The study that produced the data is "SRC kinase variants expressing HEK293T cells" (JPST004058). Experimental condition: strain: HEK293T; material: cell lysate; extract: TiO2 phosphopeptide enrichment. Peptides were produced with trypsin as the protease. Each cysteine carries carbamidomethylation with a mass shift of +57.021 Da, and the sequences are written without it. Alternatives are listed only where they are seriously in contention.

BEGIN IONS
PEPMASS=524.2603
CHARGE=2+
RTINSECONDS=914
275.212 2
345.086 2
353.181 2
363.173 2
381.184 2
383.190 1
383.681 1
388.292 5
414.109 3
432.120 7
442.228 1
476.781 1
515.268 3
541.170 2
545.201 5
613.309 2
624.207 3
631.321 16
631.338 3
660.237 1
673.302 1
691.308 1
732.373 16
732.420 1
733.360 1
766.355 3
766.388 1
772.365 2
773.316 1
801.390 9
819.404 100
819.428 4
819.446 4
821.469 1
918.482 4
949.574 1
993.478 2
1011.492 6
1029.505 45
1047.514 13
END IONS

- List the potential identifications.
  EVSTY(+79.97)IKK
Confidence: almost certain, 99%
Also possible: n/a

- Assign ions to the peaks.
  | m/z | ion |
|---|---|
| 275.21 | y2 |
| 345.09 | int. TY(+79.97) |
| 388.29 | y3 |
| 414.11 | int. STY(+79.97)-H2O |
| 432.12 | int. STY(+79.97) |
| 545.20 | int. STY(+79.97)I |
| 631.32 | y4 |
| 660.24 | b5 |
| 732.37 | y5 |
| 773.32 | b6 |
| 801.39 | y6-H2O |
| 819.40 | y6 |
| 918.48 | y7 |
| 1047.51 | prec |

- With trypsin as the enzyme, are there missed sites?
  1 skipped, after K7.